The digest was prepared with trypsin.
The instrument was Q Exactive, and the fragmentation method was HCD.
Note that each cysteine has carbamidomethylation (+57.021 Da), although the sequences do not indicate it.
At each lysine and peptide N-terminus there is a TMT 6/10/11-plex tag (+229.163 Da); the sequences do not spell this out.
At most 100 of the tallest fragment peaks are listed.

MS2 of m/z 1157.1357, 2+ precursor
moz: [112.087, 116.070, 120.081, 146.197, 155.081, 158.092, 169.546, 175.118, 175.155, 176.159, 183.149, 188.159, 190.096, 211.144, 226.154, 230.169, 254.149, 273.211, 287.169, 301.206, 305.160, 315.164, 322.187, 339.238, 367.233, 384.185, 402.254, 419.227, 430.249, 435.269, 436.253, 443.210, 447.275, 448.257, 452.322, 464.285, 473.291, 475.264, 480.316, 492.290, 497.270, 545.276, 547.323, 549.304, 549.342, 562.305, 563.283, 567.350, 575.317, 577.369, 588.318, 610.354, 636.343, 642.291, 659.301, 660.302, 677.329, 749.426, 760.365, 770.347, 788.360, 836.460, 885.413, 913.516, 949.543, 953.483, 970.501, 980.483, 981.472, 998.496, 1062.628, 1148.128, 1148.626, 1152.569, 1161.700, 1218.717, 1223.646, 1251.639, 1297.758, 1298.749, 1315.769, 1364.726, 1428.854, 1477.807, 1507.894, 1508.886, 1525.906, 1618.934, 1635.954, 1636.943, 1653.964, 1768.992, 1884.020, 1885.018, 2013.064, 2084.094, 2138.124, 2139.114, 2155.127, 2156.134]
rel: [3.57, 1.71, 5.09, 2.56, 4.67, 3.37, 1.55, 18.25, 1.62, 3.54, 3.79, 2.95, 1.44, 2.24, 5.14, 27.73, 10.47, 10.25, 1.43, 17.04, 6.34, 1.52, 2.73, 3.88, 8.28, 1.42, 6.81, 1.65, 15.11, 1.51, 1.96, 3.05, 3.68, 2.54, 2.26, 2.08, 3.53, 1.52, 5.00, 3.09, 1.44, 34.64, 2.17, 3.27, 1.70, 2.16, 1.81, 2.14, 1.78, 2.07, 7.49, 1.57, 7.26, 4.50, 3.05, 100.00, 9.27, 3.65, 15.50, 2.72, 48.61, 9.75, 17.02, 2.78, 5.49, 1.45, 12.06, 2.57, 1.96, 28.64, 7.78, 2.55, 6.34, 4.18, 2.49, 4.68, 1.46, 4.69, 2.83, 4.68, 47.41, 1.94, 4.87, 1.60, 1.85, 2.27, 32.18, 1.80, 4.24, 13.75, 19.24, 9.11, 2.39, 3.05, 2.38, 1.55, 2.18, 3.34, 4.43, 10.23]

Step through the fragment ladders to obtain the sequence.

Neutral mass 2312.257 Da (precursor m/z 1157.1357, 2+).

From the C-terminus, the y series, with water plus one proton (19.018) as its origin:
y1 175.118: +156.100 = R
y2 322.187: +147.069 = F
y3 435.269: +113.082 = L/I
y4 492.290: +57.021 = G
y6 636.343: +144.053 = a gap that may be G + S (this step gives no order)
y7 749.426: +113.083 = L/I
y8 836.460: +87.034 = S
y9 949.543: +113.083 = L/I
y10 1062.628: +113.085 = L/I
y11 1161.700: +99.072 = V
y12 1218.717: +57.017 = G
y13 1315.769: +97.052 = P
y14 1428.854: +113.085 = L/I
y15 1525.906: +97.052 = P
y16 1653.964: +128.058 = Q
y17 1768.992: +115.028 = D
y18 1884.020: +115.028 = D
y19 2013.064: +129.044 = E
Step from the final y ion to the whole peptide (MH+): 300.20 = A with the terminal +229.16

Series: b; read from: N-terminus; start: a proton (1.007):
b1 301.206: +300.199 = A with the terminal +229.16
b2 430.249: +129.043 = E
b3 545.276: +115.027 = D
b4 660.302: +115.026 = D
b5 788.360: +128.058 = Q
b6 885.413: +97.053 = P
b7 998.496: +113.083 = L/I
b9 1152.569: +154.073 = a gap that may be G + P (this step gives no order)
b10 1251.639: +99.070 = V
b11 1364.726: +113.087 = L/I
b12 1477.807: +113.081 = L/I

The steps fix AEDDQPLPGVLLSL[144.053 Da]GLFR, where a mass stands for residues that they leave open. Leu and Ile weigh the same, so both are written L.

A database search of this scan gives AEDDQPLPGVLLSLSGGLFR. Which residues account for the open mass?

144.053 = SG (calculated 144.053)
Its calculated mass is 2312.258 Da, and the precursor gives 2312.257.

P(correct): 99%
Annotation:
imm R-NH3	112.087
imm F	120.081
int PG	155.081
y1-NH3	158.092
y1	175.118
int PL-CO	183.149
int PL	211.144
intact tag	230.169
int PGV	254.149
a1	273.211
b1	301.206
y2-NH3	305.160
int LSGG	315.164
y2	322.187
int LPGV	367.233
a2	402.254
b2	430.249
y3	435.269
int QPLP	436.253
int PLPGV	464.285
y4-NH3	475.264
int PGVLL	480.316
y4	492.290
b3	545.276
int PGVLLS	567.350
int PLPGVL	577.369
y6	636.343
b4-H2O	642.291
b4	660.302
y7	749.426
a5	760.365
b5-H2O	770.347
b5	788.360
y8	836.460
b6	885.413
y9	949.543
a7	970.501
b7-H2O	980.483
b7-NH3	981.472
b7	998.496
y10	1062.628
p-H2O++	1148.128
p-NH3++	1148.626
b9	1152.569
y11	1161.700
y12	1218.717
a10	1223.646
b10	1251.639
y13-H2O	1297.758
y13-NH3	1298.749
y13	1315.769
b11	1364.726
y14	1428.854
b12	1477.807
y15-H2O	1507.894
y15-NH3	1508.886
y15	1525.906
y16-H2O	1635.954
y16-NH3	1636.943
y16	1653.964
y17	1768.992
y18	1884.020
y18 isotope	1885.018
y19	2013.064